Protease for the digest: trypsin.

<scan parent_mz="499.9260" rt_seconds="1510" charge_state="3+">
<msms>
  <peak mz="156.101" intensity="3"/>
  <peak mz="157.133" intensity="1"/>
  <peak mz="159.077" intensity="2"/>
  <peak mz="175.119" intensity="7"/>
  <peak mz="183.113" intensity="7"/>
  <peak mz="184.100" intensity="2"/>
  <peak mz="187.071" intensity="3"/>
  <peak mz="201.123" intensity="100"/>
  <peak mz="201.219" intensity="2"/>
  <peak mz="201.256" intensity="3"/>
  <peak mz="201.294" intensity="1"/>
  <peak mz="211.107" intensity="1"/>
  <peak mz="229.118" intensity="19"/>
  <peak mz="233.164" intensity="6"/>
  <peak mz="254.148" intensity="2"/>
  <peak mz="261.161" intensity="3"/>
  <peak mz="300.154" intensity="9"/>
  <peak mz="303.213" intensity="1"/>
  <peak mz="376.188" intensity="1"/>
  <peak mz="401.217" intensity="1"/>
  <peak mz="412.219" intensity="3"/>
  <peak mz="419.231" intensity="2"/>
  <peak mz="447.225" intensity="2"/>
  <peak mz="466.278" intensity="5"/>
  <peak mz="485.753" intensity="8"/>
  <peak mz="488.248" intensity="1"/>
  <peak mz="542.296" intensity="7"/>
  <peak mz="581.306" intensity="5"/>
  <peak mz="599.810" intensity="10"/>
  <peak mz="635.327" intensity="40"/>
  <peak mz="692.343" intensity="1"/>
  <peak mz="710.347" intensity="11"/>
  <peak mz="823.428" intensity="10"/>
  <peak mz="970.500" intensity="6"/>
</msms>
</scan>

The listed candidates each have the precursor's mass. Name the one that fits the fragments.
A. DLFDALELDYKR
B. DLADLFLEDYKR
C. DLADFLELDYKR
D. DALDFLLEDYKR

Which one? B, DLADLFLEDYKR.

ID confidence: 99%
Peaks accounted for:
- int(AD-CO), 159.077
- y1, 175.119
- int(AD), 187.071
- a2, 201.123
- b2-H2O, 211.107
- b2, 229.118
- int(LF-CO), 233.164
- int(LF), 261.161
- b3, 300.154
- y2, 303.213
- int(DLF), 376.188
- y6 2+, 412.219
- int(ADLF), 447.225
- y3, 466.278
- y7 2+, 485.753
- y8 2+, 542.296
- y4, 581.306
- y9 2+, 599.810
- y10 2+, 635.327
- y5-H2O, 692.343
- y5, 710.347
- y6, 823.428
- y7, 970.500